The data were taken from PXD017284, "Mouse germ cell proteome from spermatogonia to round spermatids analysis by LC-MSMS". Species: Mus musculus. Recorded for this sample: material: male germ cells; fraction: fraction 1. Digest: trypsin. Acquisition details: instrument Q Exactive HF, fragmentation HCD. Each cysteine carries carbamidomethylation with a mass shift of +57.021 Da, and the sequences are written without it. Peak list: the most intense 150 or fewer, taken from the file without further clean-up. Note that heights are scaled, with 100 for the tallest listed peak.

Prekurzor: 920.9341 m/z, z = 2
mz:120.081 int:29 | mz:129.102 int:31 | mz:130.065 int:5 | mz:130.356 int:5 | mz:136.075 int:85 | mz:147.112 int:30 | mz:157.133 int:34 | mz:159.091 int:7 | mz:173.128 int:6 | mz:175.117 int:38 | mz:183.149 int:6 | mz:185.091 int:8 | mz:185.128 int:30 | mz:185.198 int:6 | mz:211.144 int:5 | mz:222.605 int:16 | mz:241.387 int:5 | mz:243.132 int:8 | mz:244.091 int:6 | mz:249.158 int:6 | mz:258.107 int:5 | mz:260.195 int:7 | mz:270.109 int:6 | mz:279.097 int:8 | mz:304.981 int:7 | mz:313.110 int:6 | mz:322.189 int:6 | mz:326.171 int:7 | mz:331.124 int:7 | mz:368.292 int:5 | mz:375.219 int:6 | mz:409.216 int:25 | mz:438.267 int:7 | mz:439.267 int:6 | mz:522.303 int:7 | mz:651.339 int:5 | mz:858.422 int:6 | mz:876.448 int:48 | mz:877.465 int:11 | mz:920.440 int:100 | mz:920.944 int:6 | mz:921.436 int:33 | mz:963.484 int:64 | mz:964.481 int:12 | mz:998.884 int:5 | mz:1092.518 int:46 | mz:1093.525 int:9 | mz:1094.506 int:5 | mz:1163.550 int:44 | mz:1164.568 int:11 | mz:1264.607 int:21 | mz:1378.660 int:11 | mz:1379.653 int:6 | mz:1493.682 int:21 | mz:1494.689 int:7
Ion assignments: {"175.117": "y_1 +R", "322.189": "y_2 +F", "409.216": "y_3 +S", "522.303": "y_4 +L", "651.339": "y_5 +E", "876.448": "y_7 +PQ", "963.484": "y_8 +S", "1092.518": "y_9 +E", "1163.550": "y_10 +A", "1264.607": "y_11 +T", "1378.660": "y_12 +N", "1493.682": "y_13 +D", "185.128": "b_2 +AL", "157.133": "a_2", "185.091": "int SP", "243.132": "int EL", "258.107": "int QE", "279.097": "int YD", "313.110": "int DNT-H2O", "331.124": "int DNT", "120.081": "F immonium", "136.075": "Y immonium", "964.481": "y_8 isotope", "1093.525": "y_9 isotope", "1379.653": "y_12 isotope", "1494.689": "y_13 isotope"}
Call: ALYDNTAESPQELSFR
Confidence in the match: firm
Monoisotopic mass: 1839.8639 Da
Error: -5.6 ppm
Protein match: Embryonal Fyn-associated substrate (Efs, Q64355)
Protein positions: 12-27
Measured neutral mass: 1839.854 Da
Residues whose order the peaks leave open: A1-L2, P10-Q11